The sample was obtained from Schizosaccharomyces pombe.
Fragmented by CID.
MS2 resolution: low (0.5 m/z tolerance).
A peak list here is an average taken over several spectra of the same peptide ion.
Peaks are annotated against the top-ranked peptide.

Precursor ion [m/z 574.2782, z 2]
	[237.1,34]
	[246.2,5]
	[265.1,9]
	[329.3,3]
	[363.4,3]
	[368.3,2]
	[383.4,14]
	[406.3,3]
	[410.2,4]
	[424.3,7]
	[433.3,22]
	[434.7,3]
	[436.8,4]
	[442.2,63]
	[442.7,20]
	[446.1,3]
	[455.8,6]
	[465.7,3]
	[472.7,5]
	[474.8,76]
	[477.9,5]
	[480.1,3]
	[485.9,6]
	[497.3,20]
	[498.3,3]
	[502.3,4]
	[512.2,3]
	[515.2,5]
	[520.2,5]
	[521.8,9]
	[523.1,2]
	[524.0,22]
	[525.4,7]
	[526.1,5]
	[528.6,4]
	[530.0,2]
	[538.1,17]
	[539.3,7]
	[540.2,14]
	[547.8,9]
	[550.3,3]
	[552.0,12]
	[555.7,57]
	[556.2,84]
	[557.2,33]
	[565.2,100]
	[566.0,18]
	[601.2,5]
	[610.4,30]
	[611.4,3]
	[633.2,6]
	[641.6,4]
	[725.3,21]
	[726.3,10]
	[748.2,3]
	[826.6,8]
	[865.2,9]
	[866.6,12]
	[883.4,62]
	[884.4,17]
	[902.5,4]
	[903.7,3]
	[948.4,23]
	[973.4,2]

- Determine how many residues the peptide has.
  Residues: 10.

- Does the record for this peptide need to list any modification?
  Modifications to report: none.

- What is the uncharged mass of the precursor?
  1146.542 Da, which is the difference m/z − 1.00728 multiplied by 2.

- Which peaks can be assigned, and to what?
  246.2 (y2 +AR) | 383.4 (y3 +H) | 497.3 (y4 +N) | 610.4 (y5 +I) | 725.3 (y6 +D) | 883.4 (y8 +GT) | 442.2 (y8^2) | 524.0 (y9^2 +Y) | 265.1 (b2 +TY) | 538.1 (b5 +GTD) | 902.5 (b8 +INH) | 973.4 (b9 +A) | 433.3 (y8-H2O^2) | 520.2 (b5-H2O) | 633.2 (b6-H2O) | 748.2 (b7-NH3) | 237.1 (a2) | 565.2 (prec-H2O^2) | 498.3 (y4 M+1) | 611.4 (y5 M+1) | 726.3 (y6 M+1)

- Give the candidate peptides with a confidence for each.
  TYGTDINHAR
Confidence in the match: 0.99

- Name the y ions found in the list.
  y2, y3, y4, y5, y6, y8 and y9.